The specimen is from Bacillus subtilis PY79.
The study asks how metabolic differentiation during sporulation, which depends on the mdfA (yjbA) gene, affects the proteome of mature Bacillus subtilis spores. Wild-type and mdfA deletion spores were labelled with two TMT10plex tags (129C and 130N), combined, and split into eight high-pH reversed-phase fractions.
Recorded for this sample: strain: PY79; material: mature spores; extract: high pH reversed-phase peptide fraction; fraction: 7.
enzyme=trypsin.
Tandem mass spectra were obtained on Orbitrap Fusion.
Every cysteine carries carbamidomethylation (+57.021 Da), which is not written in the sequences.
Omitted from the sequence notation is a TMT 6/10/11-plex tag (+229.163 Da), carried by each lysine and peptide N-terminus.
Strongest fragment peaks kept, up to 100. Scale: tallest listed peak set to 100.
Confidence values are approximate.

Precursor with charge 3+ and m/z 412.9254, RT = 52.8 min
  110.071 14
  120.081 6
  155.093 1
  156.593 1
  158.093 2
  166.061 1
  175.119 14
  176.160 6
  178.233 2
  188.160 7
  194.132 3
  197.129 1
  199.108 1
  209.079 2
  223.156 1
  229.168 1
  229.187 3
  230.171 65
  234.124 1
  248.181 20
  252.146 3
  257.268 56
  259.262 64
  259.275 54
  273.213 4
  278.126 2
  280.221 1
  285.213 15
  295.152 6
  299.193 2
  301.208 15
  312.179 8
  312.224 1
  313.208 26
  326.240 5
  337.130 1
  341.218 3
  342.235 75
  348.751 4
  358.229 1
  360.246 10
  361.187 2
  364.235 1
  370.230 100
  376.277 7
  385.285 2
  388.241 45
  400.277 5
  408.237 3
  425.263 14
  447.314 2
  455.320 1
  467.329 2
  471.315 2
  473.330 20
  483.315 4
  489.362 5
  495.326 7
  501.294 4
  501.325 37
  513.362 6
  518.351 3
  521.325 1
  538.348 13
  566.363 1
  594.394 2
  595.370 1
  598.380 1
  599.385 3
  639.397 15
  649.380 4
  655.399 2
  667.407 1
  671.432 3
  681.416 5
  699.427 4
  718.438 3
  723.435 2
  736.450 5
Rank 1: ASLPTLLHR [secure]
Theoretical neutral mass: 1235.7553 Da; Share of listed intensity explained: 49%; Bond coverage: 8 of 8; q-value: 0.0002; Protein's organism: Bacillus subtilis; Neutral mass: 1235.754 Da; Stretches of unproven order: none
Matched peaks: 175.12 y_1 | 312.18 y_2 | 156.59 y_2(2+) | 425.26 y_3 | 538.35 y_4 | 639.40 y_5 | 736.45 y_6 | 301.21 b_1 | 388.24 b_2 | 501.33 b_3 | 598.38 b_4 | 699.43 b_5 | 158.09 y_1-17 | 295.15 y_2-17 | 408.24 y_3-17 | 521.33 y_4-17 | 718.44 y_6-18 | 370.23 b_2-18 | 483.32 b_3-18 | 681.42 b_5-18 | 273.21 a_1 | 360.25 a_2 | 473.33 a_3 | 671.43 a_5 | 199.11 int PT | 364.24 int LLH | 110.07 immonium H | 230.17 whole tag